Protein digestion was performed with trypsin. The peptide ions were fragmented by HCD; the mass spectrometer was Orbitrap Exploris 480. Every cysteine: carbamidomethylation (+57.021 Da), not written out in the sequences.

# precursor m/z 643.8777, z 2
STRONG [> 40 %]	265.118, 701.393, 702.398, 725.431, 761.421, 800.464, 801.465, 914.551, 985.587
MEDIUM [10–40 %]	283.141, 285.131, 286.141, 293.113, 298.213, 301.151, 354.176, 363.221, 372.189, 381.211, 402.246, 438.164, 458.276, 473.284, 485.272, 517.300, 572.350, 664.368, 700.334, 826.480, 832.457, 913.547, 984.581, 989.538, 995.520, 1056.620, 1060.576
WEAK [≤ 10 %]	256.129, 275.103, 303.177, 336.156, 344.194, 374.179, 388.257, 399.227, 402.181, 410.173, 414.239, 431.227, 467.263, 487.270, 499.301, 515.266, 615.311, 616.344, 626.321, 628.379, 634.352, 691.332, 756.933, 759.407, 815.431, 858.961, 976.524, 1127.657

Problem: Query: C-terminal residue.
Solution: R (arginine).

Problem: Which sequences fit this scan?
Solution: LLAYTPGIPVSR, probability 0.99

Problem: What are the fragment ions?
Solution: {"458.276": "y4", "628.379": "y6", "725.431": "y7", "363.221": "y7^2", "826.480": "y8", "989.538": "y9", "1060.576": "y10", "298.213": "b3", "344.194": "y3-17"}

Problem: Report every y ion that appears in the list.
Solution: y4, y6, y7, y8, y9 and y10.

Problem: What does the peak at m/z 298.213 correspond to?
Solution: mz=298.213; ion=b3; description=the first 3 residues (LLA), charge 1+